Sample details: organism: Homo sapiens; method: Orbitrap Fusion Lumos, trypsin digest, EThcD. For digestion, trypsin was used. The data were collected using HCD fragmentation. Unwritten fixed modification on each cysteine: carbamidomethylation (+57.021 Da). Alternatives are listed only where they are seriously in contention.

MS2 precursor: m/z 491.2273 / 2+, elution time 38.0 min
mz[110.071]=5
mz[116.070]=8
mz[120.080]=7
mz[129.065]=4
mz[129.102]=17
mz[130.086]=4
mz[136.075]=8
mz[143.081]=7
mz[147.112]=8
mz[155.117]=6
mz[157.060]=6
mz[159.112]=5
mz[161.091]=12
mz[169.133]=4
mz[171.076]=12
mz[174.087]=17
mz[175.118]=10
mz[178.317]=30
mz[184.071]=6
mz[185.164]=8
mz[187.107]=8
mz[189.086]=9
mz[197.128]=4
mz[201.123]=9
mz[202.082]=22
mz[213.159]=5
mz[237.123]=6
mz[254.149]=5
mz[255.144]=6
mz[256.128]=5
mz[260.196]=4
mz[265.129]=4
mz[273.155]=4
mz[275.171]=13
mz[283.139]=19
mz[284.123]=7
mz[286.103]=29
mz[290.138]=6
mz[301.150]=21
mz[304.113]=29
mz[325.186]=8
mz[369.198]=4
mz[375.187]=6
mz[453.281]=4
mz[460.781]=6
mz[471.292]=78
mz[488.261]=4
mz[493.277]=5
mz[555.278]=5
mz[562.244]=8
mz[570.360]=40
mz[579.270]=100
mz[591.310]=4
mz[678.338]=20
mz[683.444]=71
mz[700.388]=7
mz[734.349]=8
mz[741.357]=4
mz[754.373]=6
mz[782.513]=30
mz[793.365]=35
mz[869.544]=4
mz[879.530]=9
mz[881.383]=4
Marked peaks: 120.080 immonium F, 161.091 a2, 171.076 b2-H2O, 175.118 y1, 189.086 b2, 286.103 b3-H2O, 290.138 y4^2+, 304.113 b3, 562.244 y4-NH3, 579.270 y4, 678.338 y5, 793.365 y6
Best hit: STDVPCFR [high]
Modifications: only the fixed ones | Formula: C41H64N12O14S | Error: +1.5 ppm | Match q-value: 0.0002 | Order not shown by the fragments: S1-T2, P5-F7